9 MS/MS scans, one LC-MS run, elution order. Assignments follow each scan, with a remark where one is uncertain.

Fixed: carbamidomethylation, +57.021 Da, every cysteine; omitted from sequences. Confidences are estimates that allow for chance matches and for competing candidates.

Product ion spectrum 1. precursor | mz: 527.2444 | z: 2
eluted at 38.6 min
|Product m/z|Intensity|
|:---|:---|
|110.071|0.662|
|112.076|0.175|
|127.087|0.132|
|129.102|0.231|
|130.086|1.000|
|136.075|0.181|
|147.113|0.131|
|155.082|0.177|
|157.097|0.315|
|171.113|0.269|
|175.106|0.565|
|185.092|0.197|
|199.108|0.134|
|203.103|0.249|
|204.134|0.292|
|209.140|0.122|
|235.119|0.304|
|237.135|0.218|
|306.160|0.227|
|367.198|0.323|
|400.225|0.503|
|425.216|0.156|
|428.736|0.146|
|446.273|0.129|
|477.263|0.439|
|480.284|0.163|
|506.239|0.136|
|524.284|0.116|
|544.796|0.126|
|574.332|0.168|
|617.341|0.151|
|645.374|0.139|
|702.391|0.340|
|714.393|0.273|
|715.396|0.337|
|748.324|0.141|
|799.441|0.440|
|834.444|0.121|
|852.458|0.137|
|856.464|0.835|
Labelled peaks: {"306.160": "y2", "506.239": "y4", "748.324": "b6"}
Best candidate: ERFDAEMR
Posterior probability: 90%
Other contenders: none
Elemental formula: C43H68N14O15S
Error: +3.1 ppm
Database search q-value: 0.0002
Residues the ladder does not order: E1-D4, A5-E6, M7-R8
Probable second peptide in the scan: TPGPGAQSALR (2+, m/z 527.79): b2 199.108, y4 446.273, y5 574.332, y7 702.391, y8 799.441, y9 856.464

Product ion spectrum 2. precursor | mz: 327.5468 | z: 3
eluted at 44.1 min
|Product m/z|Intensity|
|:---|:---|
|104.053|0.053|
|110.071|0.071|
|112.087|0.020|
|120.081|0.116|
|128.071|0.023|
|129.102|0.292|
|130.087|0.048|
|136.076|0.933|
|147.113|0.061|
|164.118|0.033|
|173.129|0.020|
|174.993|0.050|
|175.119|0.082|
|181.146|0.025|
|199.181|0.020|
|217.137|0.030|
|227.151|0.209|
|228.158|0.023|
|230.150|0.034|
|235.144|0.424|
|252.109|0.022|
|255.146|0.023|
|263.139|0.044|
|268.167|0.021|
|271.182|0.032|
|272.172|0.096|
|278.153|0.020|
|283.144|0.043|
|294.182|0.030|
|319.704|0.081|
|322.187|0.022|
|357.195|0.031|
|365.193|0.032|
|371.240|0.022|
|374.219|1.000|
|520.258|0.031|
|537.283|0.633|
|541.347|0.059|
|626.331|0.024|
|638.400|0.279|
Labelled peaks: {"175.119": "y1", "272.172": "y2", "371.240": "y3", "541.347": "y5", "638.400": "y6", "319.704": "y6²⁺", "255.146": "y2-NH3", "112.087": "imm. R-NH3"}
Best candidate: LTKPGLVPR
Posterior probability: 90%
Other contenders: none
Elemental formula: C45H81N13O11
Error: +0.7 ppm
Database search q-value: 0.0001
Residues the ladder does not order: L1-K3, G5-L6

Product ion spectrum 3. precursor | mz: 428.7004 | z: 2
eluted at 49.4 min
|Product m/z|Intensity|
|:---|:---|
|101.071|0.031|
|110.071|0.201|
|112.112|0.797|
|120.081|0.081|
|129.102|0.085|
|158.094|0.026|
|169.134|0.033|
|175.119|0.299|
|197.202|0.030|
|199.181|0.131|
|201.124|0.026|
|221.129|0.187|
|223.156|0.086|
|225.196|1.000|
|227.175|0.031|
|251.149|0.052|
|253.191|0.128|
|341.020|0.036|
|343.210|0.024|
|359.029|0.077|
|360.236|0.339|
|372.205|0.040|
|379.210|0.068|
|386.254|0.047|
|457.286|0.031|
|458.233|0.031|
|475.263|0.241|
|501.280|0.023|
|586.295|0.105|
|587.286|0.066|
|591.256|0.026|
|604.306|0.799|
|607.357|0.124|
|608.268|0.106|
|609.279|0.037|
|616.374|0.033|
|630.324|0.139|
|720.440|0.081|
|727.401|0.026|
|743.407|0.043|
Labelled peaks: {"175.119": "y1", "379.210": "y3", "608.268": "y5", "158.094": "y1-NH3", "591.256": "y5-NH3", "221.129": "a2", "120.081": "imm. F"}
Best candidate: TFNDFGR
Posterior probability: 90%
Other contenders: none
Elemental formula: C38H53N11O12
Error: -1.5 ppm
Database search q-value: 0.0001
Residues the ladder does not order: T1-F2, N3-D4, F5-G6

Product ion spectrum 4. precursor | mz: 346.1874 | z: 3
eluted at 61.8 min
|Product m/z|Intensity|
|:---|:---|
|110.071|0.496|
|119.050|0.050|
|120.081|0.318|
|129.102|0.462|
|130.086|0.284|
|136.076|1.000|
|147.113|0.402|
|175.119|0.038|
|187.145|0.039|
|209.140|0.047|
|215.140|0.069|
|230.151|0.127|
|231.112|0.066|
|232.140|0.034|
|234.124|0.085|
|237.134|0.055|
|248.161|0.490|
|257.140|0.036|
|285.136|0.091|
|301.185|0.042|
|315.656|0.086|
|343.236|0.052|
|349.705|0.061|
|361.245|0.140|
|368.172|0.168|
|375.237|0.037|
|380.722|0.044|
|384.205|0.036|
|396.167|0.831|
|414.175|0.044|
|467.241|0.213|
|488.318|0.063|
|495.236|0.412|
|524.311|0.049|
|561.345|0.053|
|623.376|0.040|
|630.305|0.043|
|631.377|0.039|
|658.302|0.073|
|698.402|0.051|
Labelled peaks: {"147.113": "y1", "248.161": "y2", "361.245": "y3", "524.311": "y4", "623.376": "y5", "380.722": "y6²⁺", "414.175": "b3", "129.102": "y1-H2O", "130.086": "y1-NH3", "230.151": "y2-H2O", "343.236": "y3-H2O", "396.167": "b3-H2O", "495.236": "b4-H2O", "658.302": "b5-H2O", "187.145": "int LT-CO", "209.140": "int HV-CO", "215.140": "int LT", "237.134": "int HV", "257.140": "int FH-CO", "285.136": "int FH", "384.205": "int FHV", "110.071": "imm. H", "120.081": "imm. F", "136.076": "imm. Y"}
Best candidate: EFHVYLTK
Posterior probability: 99%
Other contenders: none
Elemental formula: C50H73N11O13
Error: +1.4 ppm
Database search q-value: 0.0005
Residues the ladder does not order: E1-F2

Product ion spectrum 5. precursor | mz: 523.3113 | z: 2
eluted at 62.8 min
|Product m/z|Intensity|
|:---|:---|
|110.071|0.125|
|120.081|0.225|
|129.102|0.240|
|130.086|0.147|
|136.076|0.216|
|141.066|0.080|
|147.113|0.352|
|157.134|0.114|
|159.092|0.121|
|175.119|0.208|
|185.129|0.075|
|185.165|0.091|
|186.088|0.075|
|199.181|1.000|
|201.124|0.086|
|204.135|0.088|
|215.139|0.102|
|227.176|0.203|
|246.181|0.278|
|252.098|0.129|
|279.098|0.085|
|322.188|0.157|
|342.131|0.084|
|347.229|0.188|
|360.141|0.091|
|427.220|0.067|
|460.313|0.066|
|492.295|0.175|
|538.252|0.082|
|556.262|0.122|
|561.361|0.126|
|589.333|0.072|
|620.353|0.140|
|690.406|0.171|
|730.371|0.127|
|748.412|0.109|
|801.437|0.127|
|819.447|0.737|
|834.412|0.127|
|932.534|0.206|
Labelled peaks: {"147.113": "y1", "246.181": "y2", "347.229": "y3", "460.313": "y4", "561.361": "y5", "690.406": "y6", "819.447": "y7", "932.534": "y8", "227.176": "b2", "129.102": "y1-H2O", "130.086": "y1-NH3", "801.437": "y7-H2O", "199.181": "a2", "201.124": "int TV", "215.139": "int TL", "342.131": "int EET-H2O", "360.141": "int EET"}
Best candidate: IIEETLTVK
Posterior probability: 99%
Other contenders: none
Elemental formula: C47H84N10O16
Error: +1.3 ppm
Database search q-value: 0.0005
Residues the ladder does not order: none

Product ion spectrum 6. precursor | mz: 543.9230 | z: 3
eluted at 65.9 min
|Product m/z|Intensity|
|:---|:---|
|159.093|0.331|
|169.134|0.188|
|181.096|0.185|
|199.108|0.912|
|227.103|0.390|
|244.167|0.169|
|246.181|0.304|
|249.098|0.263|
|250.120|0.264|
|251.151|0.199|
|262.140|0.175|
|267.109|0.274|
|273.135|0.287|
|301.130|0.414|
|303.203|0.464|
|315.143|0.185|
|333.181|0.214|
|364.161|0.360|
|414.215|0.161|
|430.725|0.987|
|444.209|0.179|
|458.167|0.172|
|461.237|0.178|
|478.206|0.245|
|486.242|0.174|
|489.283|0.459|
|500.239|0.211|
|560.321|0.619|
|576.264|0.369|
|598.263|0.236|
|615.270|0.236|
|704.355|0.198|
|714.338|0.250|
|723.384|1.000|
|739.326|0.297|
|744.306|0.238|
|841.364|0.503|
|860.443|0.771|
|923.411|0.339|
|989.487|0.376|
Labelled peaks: {"262.140": "y2", "333.181": "y3", "461.237": "y4", "576.264": "y5", "739.326": "y6", "444.209": "y4-NH3", "250.120": "a2"}
Best candidate: NYLHYSLYDQADK
Posterior probability: 90%
Other contenders: none
Elemental formula: C74H104N18O24
Error: +0.1 ppm
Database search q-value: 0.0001
Residues the ladder does not order: N1-L7, D12-K13

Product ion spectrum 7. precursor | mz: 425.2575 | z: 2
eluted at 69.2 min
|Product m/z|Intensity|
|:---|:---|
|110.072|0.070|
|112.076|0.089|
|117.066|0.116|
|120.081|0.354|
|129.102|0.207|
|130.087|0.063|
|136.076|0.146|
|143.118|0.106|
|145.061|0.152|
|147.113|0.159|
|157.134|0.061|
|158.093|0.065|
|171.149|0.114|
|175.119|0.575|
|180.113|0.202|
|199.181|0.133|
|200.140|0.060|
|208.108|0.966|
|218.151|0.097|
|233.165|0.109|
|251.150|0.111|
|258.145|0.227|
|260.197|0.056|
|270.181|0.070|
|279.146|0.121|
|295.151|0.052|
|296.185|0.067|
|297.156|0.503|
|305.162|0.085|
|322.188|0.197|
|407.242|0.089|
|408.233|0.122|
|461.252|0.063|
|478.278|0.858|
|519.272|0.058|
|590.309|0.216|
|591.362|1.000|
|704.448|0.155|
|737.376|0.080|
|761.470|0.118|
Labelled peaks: {"147.113": "y1", "260.197": "y2", "590.309": "b5", "129.102": "y1-H2O", "130.087": "y1-NH3", "171.149": "a2", "136.076": "imm. Y"}
Best candidate: VVDYLLK
Posterior probability: 30%
Other contenders: FELSLIK 25%; YLIEIAK 15%
More than one sequence is compatible with the scan.

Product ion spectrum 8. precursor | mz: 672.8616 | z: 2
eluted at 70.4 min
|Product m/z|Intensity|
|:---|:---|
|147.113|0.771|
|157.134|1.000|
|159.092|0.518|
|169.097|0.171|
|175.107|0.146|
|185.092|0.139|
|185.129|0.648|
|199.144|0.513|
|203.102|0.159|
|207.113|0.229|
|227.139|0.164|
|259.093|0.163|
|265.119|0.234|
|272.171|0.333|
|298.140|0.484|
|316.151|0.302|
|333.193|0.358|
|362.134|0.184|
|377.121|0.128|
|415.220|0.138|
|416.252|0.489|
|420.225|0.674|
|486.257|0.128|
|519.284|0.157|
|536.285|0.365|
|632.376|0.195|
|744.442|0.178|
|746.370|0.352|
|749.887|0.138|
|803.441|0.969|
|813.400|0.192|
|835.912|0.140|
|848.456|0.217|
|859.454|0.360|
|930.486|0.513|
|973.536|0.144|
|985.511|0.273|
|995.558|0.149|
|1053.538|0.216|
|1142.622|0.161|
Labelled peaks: {"147.113": "y1", "995.558": "y8", "1142.622": "y9", "203.102": "b2", "185.092": "b2-H2O", "175.107": "a2"}
Best candidate: TTFEELHQVIK
Posterior probability: 90%
Other contenders: none
Elemental formula: C61H97N15O19
Error: +0.1 ppm
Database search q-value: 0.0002
Residues the ladder does not order: E4-I10
Probable second peptide in the scan: DSLVAISQDPATK (2+, m/z 672.85): b3 316.151, b4 415.220, y4 416.252, b5 486.257, y7 746.370, y8 859.454, y9 930.486

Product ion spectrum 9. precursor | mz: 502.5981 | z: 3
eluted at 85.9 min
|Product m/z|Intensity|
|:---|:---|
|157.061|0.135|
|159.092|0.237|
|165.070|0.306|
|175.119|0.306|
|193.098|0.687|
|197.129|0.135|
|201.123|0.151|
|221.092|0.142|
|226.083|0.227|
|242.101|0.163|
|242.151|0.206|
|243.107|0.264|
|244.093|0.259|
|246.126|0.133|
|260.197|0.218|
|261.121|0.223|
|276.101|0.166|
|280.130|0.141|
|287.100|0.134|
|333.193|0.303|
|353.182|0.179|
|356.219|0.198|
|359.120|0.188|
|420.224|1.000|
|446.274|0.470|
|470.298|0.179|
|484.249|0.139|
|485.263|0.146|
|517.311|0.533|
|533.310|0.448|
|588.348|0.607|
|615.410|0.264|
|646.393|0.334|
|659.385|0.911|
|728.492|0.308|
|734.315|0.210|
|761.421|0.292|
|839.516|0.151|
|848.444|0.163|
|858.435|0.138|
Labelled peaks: {"175.119": "y1", "446.274": "y4", "517.311": "y5", "588.348": "y6", "659.385": "y7", "221.092": "b2", "734.315": "b8", "193.098": "a2", "287.100": "int GND"}
Best candidate: GYGGLGNDIAAASALR
Posterior probability: 90%
Other contenders: none
Elemental formula: C64H104N20O22
Error: +6.0 ppm
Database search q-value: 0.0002
Residues the ladder does not order: G1-Y2, G3-D8, S13-L15

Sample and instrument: The biological source of the sample is Bombyx mori. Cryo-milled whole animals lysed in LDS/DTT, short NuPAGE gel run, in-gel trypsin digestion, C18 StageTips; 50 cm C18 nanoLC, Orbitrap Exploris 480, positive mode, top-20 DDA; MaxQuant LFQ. Sample conditions: material: whole animal; time: egg, freshly laid (white); stage: egg. Proteins were subjected to digestion with trypsin. Data were collected with HCD fragmentation on Orbitrap Exploris 480.